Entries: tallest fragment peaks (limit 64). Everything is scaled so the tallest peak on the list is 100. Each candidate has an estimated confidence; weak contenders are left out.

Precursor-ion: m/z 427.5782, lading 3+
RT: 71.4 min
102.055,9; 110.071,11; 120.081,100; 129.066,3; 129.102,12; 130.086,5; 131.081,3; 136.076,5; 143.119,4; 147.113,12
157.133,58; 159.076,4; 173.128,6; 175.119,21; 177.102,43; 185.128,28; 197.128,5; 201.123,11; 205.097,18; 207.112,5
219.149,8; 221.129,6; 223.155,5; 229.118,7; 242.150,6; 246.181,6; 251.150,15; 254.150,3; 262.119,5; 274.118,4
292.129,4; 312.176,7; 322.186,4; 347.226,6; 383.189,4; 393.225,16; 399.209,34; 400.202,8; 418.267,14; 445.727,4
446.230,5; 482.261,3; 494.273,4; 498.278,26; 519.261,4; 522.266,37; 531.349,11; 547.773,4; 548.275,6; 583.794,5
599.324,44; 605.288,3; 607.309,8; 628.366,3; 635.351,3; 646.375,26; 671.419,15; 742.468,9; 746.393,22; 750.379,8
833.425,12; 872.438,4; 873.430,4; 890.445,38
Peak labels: 102.055 Imm-E, 110.071 Imm-H, 129.102 y1-H2O, 130.086 y1-NH3, 147.113 y1, 201.123 y4-NH3²⁺, 223.155 a2, 246.181 y2, 251.150 b2, 322.186 b3, 347.226 y3, 393.225 b4, 418.267 y4, 494.273 a5, 522.266 b5, 531.349 y5, 628.366 y6-H2O, 635.351 b6, 646.375 y6, 750.379 b7
Proposed peptide: HLAAEIDLATVK
Probability: 99%
Competing matches: nothing close
Mods: none
Molecular formula: C57H97N15O18
Calculated mass: 1279.7136 Da
Bonds covered: 10 of 11
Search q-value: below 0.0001
From protein: Phosphoribosylformylglycinamidine cyclo-ligase (purM, Q1MIW9)
Measured neutral mass: 1279.713 Da
Likely interfering peptide: LAGFGSFTVSHR, 3+, precursor 426.89. Ions: 175.119 y1, 185.128 b2, 242.150 b3, 312.176 y2, 399.209 y3, 498.278 y4, 599.324 y5, 746.393 y6, 833.425 y7, 890.445 y8

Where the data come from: The digesting enzyme was trypsin. How were the spectra acquired? On Orbitrap Exploris 480, using HCD.